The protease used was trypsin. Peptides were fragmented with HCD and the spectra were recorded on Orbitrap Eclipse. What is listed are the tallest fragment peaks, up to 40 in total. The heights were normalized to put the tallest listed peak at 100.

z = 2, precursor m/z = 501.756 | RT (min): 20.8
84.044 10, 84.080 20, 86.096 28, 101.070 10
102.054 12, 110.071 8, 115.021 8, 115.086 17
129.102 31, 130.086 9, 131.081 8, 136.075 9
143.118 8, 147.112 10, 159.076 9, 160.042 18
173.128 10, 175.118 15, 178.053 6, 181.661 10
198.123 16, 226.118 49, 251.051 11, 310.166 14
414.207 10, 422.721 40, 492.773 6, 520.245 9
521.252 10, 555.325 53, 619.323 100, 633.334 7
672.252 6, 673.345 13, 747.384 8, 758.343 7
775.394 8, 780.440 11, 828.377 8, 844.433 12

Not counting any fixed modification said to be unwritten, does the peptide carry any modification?
Affirmative: oxidation on M6.

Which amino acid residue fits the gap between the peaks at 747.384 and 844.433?
The gap comes to 97.049. The residue that fits is proline (P), residue mass 97.053.

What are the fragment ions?
84.044 imm Q-17 | 86.096 imm L/I | 101.070 imm Q | 131.081 a2 | 159.076 b2 | 175.118 y1 | 310.166 y5^2 | 414.207 y7-17^2 | 422.721 y7^2 | 555.325 y5-64 | 619.323 y5 | 747.384 y6 | 780.440 y7-64 | 844.433 y7

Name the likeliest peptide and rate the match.
ASPQPM[Oxidation]ISR
Assignment confidence: very high

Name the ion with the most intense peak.
m/z 619.323 is due to y5, that is, the last 5 residues (PMISR), charge 1+.

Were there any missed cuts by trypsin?
Missed cleavages: none.